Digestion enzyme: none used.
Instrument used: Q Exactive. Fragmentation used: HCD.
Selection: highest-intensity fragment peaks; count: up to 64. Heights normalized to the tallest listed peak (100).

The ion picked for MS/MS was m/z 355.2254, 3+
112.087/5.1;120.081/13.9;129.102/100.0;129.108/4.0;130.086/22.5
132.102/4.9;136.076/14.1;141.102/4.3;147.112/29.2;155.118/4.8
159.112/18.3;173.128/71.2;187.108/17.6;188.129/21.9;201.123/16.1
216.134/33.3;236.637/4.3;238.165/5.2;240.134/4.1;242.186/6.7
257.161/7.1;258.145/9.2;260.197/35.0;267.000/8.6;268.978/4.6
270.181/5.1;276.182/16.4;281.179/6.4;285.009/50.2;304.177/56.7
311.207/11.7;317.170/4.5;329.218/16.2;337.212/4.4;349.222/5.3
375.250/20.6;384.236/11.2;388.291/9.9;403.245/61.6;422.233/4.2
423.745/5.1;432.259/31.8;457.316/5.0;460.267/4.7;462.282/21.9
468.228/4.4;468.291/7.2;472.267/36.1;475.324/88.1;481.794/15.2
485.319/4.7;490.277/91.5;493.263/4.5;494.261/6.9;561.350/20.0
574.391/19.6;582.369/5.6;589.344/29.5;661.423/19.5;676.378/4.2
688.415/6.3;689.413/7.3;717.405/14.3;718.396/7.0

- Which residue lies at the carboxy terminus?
  K (lysine).

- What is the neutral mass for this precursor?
  The expression (m/z − 1.00728) × 3 evaluates to 1062.654 Da.

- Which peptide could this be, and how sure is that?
  1. RFVSVSKLK (0.99)

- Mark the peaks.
  - 129.102: y1-H2O
- 490.277: b4
- 475.324: y4
- 403.245: b3
- 304.177: b2
- 472.267: b4-H2O
- 260.197: y2
- 216.134: int. SK
- 589.344: b5
- 147.112: y1
- 130.086: y1-NH3
- 462.282: a4
- 375.250: a3
- 561.350: a5
- 574.391: y5
- 661.423: y6
- 159.112: int. VS-CO
- 187.108: int. VS
- 276.182: a2
- 329.218: int. SKL
- 120.081: imm F
- 311.207: int. SKL-H2O
- 388.291: y3
- 242.186: y2-H2O
- 349.222: parent-H2O^3
- 238.165: y4^2
- 112.087: imm R-NH3
- 457.316: y4-H2O
- 236.637: b4-H2O^2
- 676.378: b6

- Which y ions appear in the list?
  y1, y2, y3, y4, y5 and y6.

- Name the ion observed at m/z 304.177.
  At m/z 304.177: b2, corresponding to the first 2 residues (RF), charge 1+.